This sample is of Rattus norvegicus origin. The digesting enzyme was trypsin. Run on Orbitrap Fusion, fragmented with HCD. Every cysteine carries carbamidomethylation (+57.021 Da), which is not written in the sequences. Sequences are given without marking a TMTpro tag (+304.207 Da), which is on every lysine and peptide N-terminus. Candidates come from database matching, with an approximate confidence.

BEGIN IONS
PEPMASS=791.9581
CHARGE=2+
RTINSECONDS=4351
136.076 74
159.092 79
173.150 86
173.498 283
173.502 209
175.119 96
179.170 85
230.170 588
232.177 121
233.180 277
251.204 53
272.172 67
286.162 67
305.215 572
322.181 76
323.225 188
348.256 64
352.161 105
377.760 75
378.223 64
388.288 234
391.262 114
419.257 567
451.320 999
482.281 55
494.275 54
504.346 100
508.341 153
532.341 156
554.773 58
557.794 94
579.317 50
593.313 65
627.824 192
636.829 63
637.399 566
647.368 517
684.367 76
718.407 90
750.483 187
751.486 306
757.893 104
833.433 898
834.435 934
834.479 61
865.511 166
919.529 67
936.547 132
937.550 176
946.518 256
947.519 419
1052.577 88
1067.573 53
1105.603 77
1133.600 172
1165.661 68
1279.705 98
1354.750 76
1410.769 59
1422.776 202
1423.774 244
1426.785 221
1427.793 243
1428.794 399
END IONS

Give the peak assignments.
451.320 -> y1 +K, 637.399 -> y2 +W, 750.483 -> y3 +I, 865.511 -> y4 +D, 936.547 -> y5 +A, 419.257 -> b1 +N, 532.341 -> b2 +L, 647.368 -> b3 +D, 718.407 -> b4 +A, 833.433 -> b5 +D, 946.518 -> b6 +I, 919.529 -> y5-NH3, 391.262 -> a1, 504.346 -> a2, 159.092 -> immonium W, 305.215 -> whole tag, 834.435 -> b5 isotope

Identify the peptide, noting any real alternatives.
NLDADIWK
Match probability: 0.99
Could also be: none close

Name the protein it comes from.
E3 ubiquitin-protein ligase UBR4 (Ubr4, Q2TL32), residues 4715 to 4722.